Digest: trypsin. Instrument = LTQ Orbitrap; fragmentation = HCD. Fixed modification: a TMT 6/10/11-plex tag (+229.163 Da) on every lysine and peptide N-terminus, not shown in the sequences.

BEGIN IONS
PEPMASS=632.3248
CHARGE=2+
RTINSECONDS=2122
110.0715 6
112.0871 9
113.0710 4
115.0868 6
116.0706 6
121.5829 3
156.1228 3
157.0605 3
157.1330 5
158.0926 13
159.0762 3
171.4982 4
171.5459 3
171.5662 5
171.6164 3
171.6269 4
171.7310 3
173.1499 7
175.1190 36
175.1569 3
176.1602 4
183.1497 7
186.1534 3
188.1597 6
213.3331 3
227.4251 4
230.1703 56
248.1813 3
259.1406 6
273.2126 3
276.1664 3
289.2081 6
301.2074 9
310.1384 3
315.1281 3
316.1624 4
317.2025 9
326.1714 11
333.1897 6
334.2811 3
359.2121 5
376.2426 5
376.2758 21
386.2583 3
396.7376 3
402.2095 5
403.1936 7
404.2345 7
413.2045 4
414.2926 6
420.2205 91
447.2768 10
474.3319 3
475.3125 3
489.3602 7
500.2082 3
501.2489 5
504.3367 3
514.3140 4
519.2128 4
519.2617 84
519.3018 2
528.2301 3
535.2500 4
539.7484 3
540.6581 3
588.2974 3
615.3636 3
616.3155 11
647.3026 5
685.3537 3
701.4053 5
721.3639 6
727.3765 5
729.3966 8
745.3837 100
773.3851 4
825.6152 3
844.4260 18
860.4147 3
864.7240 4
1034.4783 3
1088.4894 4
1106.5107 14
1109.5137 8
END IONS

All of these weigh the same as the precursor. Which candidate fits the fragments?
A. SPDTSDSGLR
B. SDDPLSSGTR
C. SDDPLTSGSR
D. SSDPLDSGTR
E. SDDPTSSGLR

Candidate D. Matches among the b and y ions: 2 for A, 6 for B, 2 for C, 13 for D and 2 for E.

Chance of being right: 99%
Interpreted peaks:
immonium R-NH3 112.0871
y1-NH3+ 158.0926
internal-GT 159.0762
y1+ 175.1190
intact tag 230.1703
y2-NH3+ 259.1406
y2+ 276.1664
a1+ 289.2081
y3-NH3+ 316.1624
b1+ 317.2025
internal-DPL 326.1714
y3+ 333.1897
a2+ 376.2426
y4-H2O+ 402.2095
y4-NH3+ 403.1936
b2+ 404.2345
internal-SDPL 413.2045
y4+ 420.2205
b3-H2O+ 501.2489
b3+ 519.2617
y5+ 535.2500
b4+ 616.3155
a5+ 701.4053
y7-H2O+ 727.3765
b5+ 729.3966
y7+ 745.3837
b6+ 844.4260
y8+ 860.4147